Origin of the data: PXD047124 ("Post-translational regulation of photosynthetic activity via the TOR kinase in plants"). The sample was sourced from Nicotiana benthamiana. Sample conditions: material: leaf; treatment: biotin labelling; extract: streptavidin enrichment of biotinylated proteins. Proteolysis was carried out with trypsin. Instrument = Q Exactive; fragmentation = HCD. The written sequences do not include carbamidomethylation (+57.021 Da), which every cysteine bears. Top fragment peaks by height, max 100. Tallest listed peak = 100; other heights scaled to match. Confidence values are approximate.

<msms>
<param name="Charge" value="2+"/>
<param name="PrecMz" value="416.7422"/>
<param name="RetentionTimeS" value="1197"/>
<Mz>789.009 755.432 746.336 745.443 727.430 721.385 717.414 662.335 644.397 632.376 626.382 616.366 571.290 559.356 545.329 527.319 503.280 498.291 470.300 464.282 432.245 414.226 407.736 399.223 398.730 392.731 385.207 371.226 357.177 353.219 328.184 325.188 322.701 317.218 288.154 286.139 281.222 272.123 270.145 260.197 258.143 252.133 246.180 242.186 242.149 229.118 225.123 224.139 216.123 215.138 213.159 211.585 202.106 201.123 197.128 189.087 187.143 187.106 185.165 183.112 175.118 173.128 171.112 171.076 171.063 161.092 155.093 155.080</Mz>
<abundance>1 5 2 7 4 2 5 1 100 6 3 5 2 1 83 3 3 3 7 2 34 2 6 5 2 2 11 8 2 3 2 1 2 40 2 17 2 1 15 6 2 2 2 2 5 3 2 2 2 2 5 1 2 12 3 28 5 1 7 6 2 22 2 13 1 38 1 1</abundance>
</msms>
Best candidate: STVLDGLK
Estimated confidence: almost certain
Calculated mass: 831.4702 Da | Mass error: -0.4 ppm | Explained intensity: 82% | Observed mass: 831.470 Da
Fragment annotation: 644.397 y6, 545.329 y5, 317.218 y3, 161.092 a2, 432.245 y4, 189.087 b2, 173.128 int(TV-CO), 286.139 int(LDG), 270.145 b3-H2O, 171.076 b2-H2O, 201.123 int(TV), 385.207 int(VLDG), 185.165 int(VL-CO), 745.443 y7, 260.197 y2, 183.112 int(TV-H2O), 407.736 precursor-H2O++, 399.223 int(LDGL), 213.159 int(VL), 727.430 y7-H2O, 229.118 int(LD), 626.382 y6-H2O, 527.319 y5-H2O, 328.184 int(VLD), 322.701 y6++, 171.112 int(GL), 288.154 b3, 242.186 y2-H2O